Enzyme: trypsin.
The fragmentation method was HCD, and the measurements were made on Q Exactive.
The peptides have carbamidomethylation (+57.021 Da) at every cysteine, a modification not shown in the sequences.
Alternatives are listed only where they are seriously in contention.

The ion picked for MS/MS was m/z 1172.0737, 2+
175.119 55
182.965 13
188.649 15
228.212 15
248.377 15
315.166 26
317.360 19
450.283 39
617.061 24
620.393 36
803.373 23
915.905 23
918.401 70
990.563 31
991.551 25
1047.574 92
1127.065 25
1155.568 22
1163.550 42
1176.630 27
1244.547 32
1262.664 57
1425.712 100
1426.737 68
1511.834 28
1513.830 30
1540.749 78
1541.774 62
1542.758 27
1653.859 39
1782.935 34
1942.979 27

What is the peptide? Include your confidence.
KADSCQLDYSQGPCLGLFKR
Est. probability: 99%

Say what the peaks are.
y1+ = 175.119, b3+ = 315.166, y3+ = 450.283, y5+ = 620.393, b7+ = 803.373, b8+ = 918.401, y8+ = 990.563, y9+ = 1047.574, p-NH3++ = 1163.550, y11+ = 1262.664, y12+ = 1425.712, y13+ = 1540.749, y14+ = 1653.859

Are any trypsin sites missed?
missed=2; after K1 and K19.

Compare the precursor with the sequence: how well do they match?
Compared with the calculated m/z (1172.0646), the error amounts to +7.7 ppm.

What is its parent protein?
Protein AMBP (AMBP, P00978), residues 227 to 246 (other genes whose proteins hold it: 1).

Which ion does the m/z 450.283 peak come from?
The peak at m/z 450.283 comes from y3+, that is, the last 3 residues (FKR), charge 1+.